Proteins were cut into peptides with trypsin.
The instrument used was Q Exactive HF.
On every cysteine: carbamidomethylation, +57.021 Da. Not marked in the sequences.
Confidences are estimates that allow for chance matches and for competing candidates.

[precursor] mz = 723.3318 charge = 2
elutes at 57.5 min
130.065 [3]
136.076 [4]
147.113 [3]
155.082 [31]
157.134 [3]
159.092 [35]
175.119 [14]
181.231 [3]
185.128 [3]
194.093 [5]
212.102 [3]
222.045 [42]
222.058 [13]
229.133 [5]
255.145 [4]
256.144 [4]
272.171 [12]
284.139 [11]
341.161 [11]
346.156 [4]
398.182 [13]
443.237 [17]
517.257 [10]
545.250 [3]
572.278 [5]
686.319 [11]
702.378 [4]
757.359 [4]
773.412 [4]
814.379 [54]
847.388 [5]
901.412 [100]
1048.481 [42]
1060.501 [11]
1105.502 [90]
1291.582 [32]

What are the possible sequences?
1. GPWGFSGANEGNPR	99%

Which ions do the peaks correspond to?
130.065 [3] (?)
136.076 [4] (?)
147.113 [3] (?)
155.082 [31] (b2)
157.134 [3] (?)
159.092 [35] (W immonium)
175.119 [14] (y1)
181.231 [3] (?)
185.128 [3] (?)
194.093 [5] (?)
212.102 [3] (NP internal)
222.045 [42] (?)
222.058 [13] (?)
229.133 [5] (?)
255.145 [4] (y2-NH3)
256.144 [4] (PW-CO internal)
272.171 [12] (y2)
284.139 [11] (PW internal)
341.161 [11] (b3)
346.156 [4] (?)
398.182 [13] (b4)
443.237 [17] (y4)
517.257 [10] (a5)
545.250 [3] (b5)
572.278 [5] (y5)
686.319 [11] (y6)
702.378 [4] (?)
757.359 [4] (y7)
773.412 [4] (?)
814.379 [54] (y8)
847.388 [5] (?)
901.412 [100] (y9)
1048.481 [42] (y10)
1060.501 [11] (?)
1105.502 [90] (y11)
1291.582 [32] (y12)

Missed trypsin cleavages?
None.

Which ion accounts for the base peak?
Peak m/z 901.412 -> y9: the last 9 residues (SGANEGNPR), charge 1+.